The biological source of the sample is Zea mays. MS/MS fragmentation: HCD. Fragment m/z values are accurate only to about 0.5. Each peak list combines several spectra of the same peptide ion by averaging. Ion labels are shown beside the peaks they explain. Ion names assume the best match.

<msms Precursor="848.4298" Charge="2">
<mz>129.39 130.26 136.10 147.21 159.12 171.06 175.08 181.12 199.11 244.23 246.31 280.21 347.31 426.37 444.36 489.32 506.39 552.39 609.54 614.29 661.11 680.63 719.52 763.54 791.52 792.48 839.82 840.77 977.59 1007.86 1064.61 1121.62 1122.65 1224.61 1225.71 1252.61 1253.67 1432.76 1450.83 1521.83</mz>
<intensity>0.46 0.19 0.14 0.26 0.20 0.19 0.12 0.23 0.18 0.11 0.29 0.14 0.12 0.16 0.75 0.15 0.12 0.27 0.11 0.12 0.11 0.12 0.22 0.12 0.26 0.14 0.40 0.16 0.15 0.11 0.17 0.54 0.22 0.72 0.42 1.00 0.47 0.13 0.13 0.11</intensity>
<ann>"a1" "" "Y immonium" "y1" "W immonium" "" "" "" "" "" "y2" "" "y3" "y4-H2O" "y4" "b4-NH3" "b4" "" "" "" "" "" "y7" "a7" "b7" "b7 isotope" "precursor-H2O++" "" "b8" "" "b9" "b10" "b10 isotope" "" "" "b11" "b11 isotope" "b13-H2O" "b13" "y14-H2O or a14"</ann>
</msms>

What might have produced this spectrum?
1) RYGEITAWSGMPTVK: 99%

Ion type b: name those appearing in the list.
b4, b7, b8, b9, b10, b11 and b13.

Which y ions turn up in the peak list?
y1, y2, y3, y4 and y7.